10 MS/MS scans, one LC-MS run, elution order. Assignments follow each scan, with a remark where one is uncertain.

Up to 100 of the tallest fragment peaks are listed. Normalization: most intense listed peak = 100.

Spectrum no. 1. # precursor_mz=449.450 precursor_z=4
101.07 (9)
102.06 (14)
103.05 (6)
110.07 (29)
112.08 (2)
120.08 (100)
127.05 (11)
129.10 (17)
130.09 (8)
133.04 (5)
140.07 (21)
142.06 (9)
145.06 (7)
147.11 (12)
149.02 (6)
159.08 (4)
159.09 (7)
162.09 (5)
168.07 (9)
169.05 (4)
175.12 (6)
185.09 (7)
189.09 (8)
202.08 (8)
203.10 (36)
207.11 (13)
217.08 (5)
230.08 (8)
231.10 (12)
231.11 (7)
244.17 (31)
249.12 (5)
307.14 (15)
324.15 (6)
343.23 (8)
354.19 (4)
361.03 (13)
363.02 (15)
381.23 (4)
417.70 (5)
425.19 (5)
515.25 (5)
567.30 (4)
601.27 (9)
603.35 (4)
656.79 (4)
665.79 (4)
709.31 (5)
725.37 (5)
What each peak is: y1 at 147.11 | y2 at 307.14 | y8^2 at 515.25 | y10^2 at 601.27 | y11^2 at 665.79 | y12^2 at 709.31 | b2 at 231.10 | y1-H2O at 129.10 | y1-NH3 at 130.09 | y11-H2O^2 at 656.79 | a2 at 203.10 | int. SE-CO at 189.09 | int. DN-CO at 202.08 | int. SE at 217.08 | int. DN at 230.08 | immonium E at 102.06 | immonium H at 110.07 | immonium F at 120.08 | immonium C(cam) at 133.04
Peptide candidates: {"TEFSEGDNHDRTVC(+57.02)K": "99%"}
From protein: Clusterin (CLU, Q29482); Order not fixed by the main ion series: T1-E2, G6-D7, N8-V13

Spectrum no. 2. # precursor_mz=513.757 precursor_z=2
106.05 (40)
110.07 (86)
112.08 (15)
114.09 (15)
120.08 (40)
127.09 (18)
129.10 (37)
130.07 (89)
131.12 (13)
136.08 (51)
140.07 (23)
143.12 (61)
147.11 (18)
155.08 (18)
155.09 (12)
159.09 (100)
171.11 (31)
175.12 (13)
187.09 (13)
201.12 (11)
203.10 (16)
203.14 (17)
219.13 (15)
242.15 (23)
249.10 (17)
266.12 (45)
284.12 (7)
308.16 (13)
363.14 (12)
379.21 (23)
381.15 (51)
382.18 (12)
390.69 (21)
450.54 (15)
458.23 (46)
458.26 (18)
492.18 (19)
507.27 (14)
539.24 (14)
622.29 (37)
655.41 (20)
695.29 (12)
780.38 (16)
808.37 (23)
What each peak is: y1 at 106.05 | y2 at 219.13 | b2 at 242.15 | b3 at 379.21 | b4 at 507.27 | b5 at 622.29 | b6 at 808.37 | y2-H2O at 201.12 | a6 at 780.38 | int. HQD at 381.15 | immonium H at 110.07 | immonium W at 159.09
Peptide candidates: {"IQHQDWLS": "99%"}
Order not fixed by the main ion series: I1-Q2

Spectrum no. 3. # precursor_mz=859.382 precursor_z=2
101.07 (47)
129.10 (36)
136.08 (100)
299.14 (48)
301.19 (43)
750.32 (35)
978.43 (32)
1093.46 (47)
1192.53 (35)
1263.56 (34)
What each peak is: y6 at 750.32 | y8 at 978.43 | y9 at 1093.46 | y10 at 1192.53 | y11 at 1263.56 | a2 at 299.14 | immonium Q at 101.07 | immonium Y at 136.08
Peptide candidates: {"YYQAVDLDEC(+57.02)ASQR": "90%"}
From protein: Complement C1r subcomponent (C1R, F6Z5L1); Order not fixed by the main ion series: Y1-Q3, L7-D8, E9-R14

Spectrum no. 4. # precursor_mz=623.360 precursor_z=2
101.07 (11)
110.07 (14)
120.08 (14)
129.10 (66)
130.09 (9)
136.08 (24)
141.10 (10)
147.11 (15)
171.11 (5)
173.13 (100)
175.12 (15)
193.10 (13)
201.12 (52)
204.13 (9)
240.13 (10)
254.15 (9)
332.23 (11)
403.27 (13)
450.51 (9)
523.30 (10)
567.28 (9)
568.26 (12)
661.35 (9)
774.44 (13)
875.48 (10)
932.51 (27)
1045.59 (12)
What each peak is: y1 at 147.11 | y2 at 332.23 | y3 at 403.27 | y5 at 661.35 | y6 at 774.44 | y7 at 875.48 | y8 at 932.51 | y9 at 1045.59 | y9^2 at 523.30 | b2 at 201.12 | y1-H2O at 129.10 | y1-NH3 at 130.09 | a2 at 173.13 | int. LG at 171.11
Peptide candidates: {"SLLGTLEEAK(+57.02)K": "70%", "another sequence or form": "30%"}

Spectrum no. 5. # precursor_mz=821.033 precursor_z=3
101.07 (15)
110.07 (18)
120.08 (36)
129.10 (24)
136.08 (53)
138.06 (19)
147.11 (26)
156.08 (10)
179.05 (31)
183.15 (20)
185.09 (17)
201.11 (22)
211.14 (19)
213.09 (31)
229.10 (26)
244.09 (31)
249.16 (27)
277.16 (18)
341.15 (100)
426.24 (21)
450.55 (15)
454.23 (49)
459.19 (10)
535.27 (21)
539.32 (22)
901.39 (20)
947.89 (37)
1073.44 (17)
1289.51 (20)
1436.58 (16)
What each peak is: y1 at 179.05 | y4 at 535.27 | y7 at 901.39 | y9 at 1073.44 | y11 at 1289.51 | y12 at 1436.58 | y16^2 at 947.89 | b2 at 211.14 | b4 at 454.23 | a2 at 183.15 | a4 at 426.24 | int. PDQ at 341.15 | int. PMTE at 459.19 | immonium Q at 101.07 | immonium H at 110.07 | immonium F at 120.08
Peptide candidates: {"LPDQLPMTEFSEGDNHDRTVC(+57.02)": "90%"}
From protein: Clusterin (CLU, Q29482); Order not fixed by the main ion series: L1-P2, D3-Q4, P6-E9, S11-E12, G13-D14, N15-D17, R18-V20

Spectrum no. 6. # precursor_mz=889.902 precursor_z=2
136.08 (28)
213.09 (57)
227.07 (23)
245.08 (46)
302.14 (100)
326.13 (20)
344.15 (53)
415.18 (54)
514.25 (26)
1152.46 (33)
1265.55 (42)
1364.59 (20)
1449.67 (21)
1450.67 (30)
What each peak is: y3 at 302.14 | y11 at 1152.46 | y12 at 1265.55 | b2 at 245.08 | b3 at 344.15 | b4 at 415.18 | b5 at 514.25 | b2-H2O at 227.07 | b3-H2O at 326.13 | int. PD at 213.09
Peptide candidates: {"EDVAVIC(+57.02)SGQEPGLPDA and a sodium ion in place of a proton (+21.982 Da), position not fixed by the fragments": "40%", "another sequence or form": "60%"}

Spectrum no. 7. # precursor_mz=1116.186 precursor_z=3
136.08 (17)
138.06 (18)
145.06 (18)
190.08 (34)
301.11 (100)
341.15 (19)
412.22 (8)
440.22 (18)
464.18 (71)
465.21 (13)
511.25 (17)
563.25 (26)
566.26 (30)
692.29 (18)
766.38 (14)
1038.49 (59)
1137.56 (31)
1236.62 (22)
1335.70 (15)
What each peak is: y4 at 465.21 | y5 at 566.26 | y7 at 766.38 | y10 at 1038.49 | y11 at 1137.56 | y12 at 1236.62 | y13 at 1335.70 | b2 at 301.11 | b3 at 464.18 | b4 at 563.25 | b5 at 692.29 | a1 at 145.06 | int. PEN at 341.15 | int. PENV at 440.22 | int. PENVA at 511.25 | immonium Y at 136.08
Peptide candidates: {"(+57.02)-DQYVEPENVAVQC(+57.02)DSGYVVVGSQSITC(+57.02)SAK": "40%", "another sequence or form": "60%"}

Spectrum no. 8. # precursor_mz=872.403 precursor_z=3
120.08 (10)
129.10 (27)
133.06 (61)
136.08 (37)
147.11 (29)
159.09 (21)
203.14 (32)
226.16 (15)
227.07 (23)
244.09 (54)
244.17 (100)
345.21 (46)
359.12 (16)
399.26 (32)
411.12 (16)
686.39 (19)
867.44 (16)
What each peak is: y1 at 147.11 | y2 at 244.17 | y3 at 345.21 | y12^2 at 686.39 | y15^2 at 867.44 | b2 at 244.09 | b3 at 359.12 | y1-H2O at 129.10 | y2-H2O at 226.16 | b2-NH3 at 227.07 | immonium Y at 136.08 | immonium W at 159.09
Peptide candidates: {"DQDSYC(+57.02)LC(+57.02)SN(+0.98)GRQTVSWLVTPK": "90%"}
From protein: Alpha-2-macroglobulin (A2M, F6QAD8); Order not fixed by the main ion series: D1-Q2, S4-L7, C8-N10, G11-V19

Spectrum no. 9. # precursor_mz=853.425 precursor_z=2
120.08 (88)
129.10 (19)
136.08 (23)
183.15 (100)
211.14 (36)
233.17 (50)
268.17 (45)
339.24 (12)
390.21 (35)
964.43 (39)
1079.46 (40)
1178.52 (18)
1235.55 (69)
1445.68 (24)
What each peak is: y3 at 390.21 | y7 at 964.43 | y8 at 1079.46 | y9 at 1178.52 | y10 at 1235.55 | y12 at 1445.68 | a2 at 233.17 | int. LP-CO at 183.15 | int. LP at 211.14 | int. PLG at 268.17 | immonium F at 120.08
Peptide candidates: {"FLPLGVDC(+57.02)WIDNTR": "90%"}
From protein: Phosphatidylcholine-sterol acyltransferase (LCAT, F6ZJP9); Order not fixed by the main ion series: F1-L2, P3-L4, C8-D11, N12-R14

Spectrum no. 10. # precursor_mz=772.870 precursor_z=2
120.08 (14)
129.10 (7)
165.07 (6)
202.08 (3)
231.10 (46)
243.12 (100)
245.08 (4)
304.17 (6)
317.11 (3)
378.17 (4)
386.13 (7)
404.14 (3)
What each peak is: y2 at 231.10 | y3 at 378.17 | b2 at 202.08 | b3 at 317.11 | b4 at 404.14 | b4-H2O at 386.13 | immonium F at 120.08
Peptide candidates: {"(+57.02)-GSDSVFSGFLLFPD": "35%", "another sequence or form": "65%"}

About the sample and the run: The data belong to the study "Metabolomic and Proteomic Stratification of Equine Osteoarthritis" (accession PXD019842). The sample originates from Equus caballus. The sample: material: synovial fluid; extract: ProteoMiner depleted. Digestion was done with trypsin. Which instrument? Q Exactive.